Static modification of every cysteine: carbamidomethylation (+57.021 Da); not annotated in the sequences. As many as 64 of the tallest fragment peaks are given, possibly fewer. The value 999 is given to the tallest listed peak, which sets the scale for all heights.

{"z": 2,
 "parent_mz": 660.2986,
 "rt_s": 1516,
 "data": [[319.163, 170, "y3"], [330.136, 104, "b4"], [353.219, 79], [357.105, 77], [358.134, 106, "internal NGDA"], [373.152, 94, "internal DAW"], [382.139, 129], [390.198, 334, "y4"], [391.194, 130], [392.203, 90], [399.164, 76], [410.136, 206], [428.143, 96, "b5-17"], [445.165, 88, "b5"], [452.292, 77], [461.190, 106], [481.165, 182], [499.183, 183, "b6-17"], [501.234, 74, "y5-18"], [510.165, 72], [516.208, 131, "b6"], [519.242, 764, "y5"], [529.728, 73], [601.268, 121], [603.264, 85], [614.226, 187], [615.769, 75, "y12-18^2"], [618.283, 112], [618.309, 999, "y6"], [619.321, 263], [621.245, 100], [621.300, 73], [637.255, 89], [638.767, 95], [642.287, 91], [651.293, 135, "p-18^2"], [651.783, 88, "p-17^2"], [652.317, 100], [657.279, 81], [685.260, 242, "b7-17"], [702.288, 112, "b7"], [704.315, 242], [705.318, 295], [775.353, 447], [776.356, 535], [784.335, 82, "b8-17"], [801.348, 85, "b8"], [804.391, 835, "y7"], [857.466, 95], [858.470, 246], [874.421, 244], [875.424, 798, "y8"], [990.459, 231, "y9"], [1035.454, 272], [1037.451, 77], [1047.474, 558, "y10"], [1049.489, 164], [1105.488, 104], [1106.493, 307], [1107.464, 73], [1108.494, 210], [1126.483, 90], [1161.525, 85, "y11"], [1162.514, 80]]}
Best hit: ASNGDAWVEAN(deam)GK
How sure: 95%
Modifications: deamidation on N11
Molecular formula: C55H82N16O22
Theoretical neutral mass: 1318.5790 Da
Error: +2.8 ppm
Bonds covered: 9 of 12
Observed mass: 1318.583 Da
Order not shown by the fragments: A1-S2, N11-K13

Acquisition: Taxon: Adineta vaga. Recorded for this sample: material: whole animal soluble protein extract. Protease: trypsin. For these measurements the instrument was timsTOF Pro.